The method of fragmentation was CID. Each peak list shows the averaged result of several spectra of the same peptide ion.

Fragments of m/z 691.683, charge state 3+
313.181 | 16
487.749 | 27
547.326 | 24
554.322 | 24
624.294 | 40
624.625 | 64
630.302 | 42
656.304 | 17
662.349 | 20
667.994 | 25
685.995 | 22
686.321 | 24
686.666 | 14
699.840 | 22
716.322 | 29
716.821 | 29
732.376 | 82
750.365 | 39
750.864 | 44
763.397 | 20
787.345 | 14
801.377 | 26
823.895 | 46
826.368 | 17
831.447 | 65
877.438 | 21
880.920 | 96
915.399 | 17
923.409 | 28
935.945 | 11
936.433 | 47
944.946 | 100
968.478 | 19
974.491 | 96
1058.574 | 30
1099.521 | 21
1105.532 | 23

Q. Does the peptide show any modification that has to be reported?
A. The answer is no.

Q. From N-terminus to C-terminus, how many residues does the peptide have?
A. 18 amino acid residues.

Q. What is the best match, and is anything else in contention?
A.
  ALQNFTGHVMPNTDRPFK (prob. 99%)

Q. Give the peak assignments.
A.
b3 313.181
y8^2 487.749
y4 547.326
y16^3 630.302
y5 662.349
y17^3 667.994
precursor-NH3^3 685.995
precursor-NH3^3 isotope 686.321
precursor-NH3^3 2nd isotope 686.666
y12^2 699.840
y13^2 750.365
y13^2 isotope 750.864
y6 763.397
y14^2 823.895
y7 877.438
y15^2 880.920
y16-H2O^2 935.945
y16-NH3^2 936.433
y16^2 944.946
b9 968.478
y8 974.491
b10 1099.521
y9 1105.532